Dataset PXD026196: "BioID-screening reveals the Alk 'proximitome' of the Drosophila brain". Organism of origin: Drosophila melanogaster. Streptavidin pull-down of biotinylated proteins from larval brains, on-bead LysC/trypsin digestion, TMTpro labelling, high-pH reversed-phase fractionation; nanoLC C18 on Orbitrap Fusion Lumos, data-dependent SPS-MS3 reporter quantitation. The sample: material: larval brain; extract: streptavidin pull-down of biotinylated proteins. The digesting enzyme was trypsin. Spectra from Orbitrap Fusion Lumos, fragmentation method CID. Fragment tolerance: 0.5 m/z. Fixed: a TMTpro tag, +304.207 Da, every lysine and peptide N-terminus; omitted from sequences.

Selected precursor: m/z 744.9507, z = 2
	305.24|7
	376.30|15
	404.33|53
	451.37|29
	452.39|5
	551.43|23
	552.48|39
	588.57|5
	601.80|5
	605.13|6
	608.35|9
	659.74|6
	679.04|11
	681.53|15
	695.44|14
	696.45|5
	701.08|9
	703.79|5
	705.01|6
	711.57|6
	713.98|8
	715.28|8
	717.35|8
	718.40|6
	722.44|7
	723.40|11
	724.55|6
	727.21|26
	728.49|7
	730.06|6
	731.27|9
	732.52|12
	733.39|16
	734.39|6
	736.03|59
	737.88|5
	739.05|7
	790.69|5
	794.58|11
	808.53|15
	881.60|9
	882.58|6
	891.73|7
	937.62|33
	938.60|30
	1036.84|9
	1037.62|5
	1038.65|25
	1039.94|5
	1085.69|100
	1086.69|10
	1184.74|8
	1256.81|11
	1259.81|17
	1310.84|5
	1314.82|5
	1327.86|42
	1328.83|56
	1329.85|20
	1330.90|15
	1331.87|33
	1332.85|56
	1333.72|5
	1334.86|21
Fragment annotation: a1+ = 376.30; b1+ = 404.33; y1+ = 451.37; y1+ iso1 = 452.39; b2+ = 551.43; y2+ = 552.48; b3+ = 608.35; y3+ = 681.53; b4+ = 695.44; b4+ iso1 = 696.45; parent-H2O++ = 736.03; b5-H2O+ = 790.69; y4+ = 794.58; b5+ = 808.53; y5+ = 881.60; y5+ iso1 = 882.58; b6+ = 937.62; y6+ = 938.60; b7+ = 1038.65; y7+ = 1085.69; y7+ iso1 = 1086.69
Leading candidate: VFGSLETK
Match probability: 0.99
Modifications: only the fixed ones | Calculated mass: 1487.8845 Da | Mass error: +1.6 ppm | Bonds covered: 7 of 7 | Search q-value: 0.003 | Species: Drosophila melanogaster | Precursor neutral mass: 1487.887 Da | Residues the ladder does not order: none